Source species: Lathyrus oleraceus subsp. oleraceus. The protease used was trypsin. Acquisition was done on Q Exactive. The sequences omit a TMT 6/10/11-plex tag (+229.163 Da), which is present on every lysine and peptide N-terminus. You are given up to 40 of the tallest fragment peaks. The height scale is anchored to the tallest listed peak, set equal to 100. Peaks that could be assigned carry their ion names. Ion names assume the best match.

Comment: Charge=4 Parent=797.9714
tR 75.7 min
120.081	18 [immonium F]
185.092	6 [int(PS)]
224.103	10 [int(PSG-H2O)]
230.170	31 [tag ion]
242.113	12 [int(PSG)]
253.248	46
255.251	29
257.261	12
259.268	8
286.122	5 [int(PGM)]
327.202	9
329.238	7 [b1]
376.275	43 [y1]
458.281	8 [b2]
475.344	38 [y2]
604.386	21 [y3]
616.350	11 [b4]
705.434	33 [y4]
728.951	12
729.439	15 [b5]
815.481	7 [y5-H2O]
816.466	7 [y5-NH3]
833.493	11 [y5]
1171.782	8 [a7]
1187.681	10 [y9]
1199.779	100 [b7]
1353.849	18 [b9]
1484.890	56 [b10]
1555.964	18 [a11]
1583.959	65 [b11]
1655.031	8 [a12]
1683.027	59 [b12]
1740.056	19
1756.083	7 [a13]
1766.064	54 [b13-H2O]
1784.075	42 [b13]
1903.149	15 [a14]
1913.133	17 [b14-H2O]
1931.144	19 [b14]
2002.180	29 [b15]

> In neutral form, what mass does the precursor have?
3187.856 Da = 4 × (m/z − 1.00728).

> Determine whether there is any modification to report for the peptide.
Negative.

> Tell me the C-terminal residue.
Lysine [K].

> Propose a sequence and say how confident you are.
- VETGIIKPGMVVTFAPSGLQTEVK: 0.99

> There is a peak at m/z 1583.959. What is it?
The peak at m/z 1583.959 belongs to b11, i.e. the first 11 residues (VETGIIKPGMV), charge 1+.

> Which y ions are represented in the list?
y1, y2, y3, y4, y5 and y9.